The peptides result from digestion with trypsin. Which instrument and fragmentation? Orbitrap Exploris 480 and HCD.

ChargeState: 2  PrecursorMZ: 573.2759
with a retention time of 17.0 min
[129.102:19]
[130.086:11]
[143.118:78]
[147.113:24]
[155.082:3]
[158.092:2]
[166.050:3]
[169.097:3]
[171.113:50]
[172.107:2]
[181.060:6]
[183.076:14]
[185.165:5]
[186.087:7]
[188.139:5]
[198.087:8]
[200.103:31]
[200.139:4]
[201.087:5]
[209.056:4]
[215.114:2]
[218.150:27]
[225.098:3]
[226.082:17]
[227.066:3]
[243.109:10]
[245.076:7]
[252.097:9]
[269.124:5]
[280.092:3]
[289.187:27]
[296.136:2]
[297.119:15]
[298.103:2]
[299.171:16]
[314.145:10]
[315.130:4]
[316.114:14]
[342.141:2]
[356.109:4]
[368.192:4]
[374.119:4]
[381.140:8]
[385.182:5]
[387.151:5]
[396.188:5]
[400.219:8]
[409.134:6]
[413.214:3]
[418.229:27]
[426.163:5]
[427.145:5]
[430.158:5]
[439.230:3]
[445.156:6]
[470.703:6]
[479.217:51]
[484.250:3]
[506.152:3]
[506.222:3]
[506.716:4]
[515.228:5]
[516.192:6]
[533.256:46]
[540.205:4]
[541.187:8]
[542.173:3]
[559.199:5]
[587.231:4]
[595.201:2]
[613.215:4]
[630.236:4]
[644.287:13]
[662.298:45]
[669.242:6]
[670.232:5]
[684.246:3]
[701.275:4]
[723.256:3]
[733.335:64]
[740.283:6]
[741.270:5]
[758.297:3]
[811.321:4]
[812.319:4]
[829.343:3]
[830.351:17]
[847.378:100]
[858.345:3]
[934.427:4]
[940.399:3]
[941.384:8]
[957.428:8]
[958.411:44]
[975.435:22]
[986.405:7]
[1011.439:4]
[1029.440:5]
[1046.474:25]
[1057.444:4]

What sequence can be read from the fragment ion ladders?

The precursor ion (m/z 573.2759, charge 2+) has a neutral mass of 1144.537 Da.

With water plus a proton (19.018) as the starting point, the y ladder from the C-terminus reads:
y1 147.113: +128.095 = K
y2 218.150: +71.037 = A
y3 289.187: +71.037 = A
y4 418.229: +129.042 = E
y5 533.256: +115.027 = D
y6 662.298: +129.042 = E
y7 733.335: +71.037 = A
y8 847.378: +114.043 = N
y9 975.435: +128.057 = Q
y10 1046.474: +71.039 = A
Subtract the last y ion from the whole peptide (MH+): 99.07 = V

b series from the N-terminal end, starting value H+ (1.007):
b2 171.113: +170.106 = possibly A + V, or G + L/I
b3 299.171: +128.058 = Q
b4 413.214: +114.043 = N
b5 484.250: +71.036 = A

Match: VAQNAEDEAAK, calculated mass 1144.536 Da.

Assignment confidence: 99%
What each peak is:
847.378  y8
143.118  a2
733.335  y7
479.217  y9-H2O^2
171.113  b2
533.256  y5
662.298  y6
958.411  y9-NH3
200.103  int. AQ
218.150  y2
418.229  y4
289.187  y3
1046.474  y10
147.113  y1
975.435  y9
129.102  y1-H2O
830.351  y8-NH3
299.171  b3
297.119  int. NAE-H2O
183.076  int. AE-H2O
316.114  int. AED
644.287  y6-H2O
130.086  y1-NH3
243.109  int. QN
314.145  int. AQN
957.428  y9-H2O
400.219  y4-H2O
186.087  int. NA
245.076  int. ED
445.156  int. AEDE
515.228  y10-NH3^2
430.158  int. NAED
1029.440  y10-NH3
385.182  int. AQNA
201.087  int. AE
396.188  b4-NH3
387.151  int. DEAA
315.130  int. NAE
200.139  y2-H2O
374.119  int. EDE
356.109  int. EDE-H2O
484.250  b5
413.214  b4
227.066  int. ED-H2O
158.092  int. NA-CO
172.107  int. AQ-CO
215.114  int. QN-CO
298.103  int. AED-H2O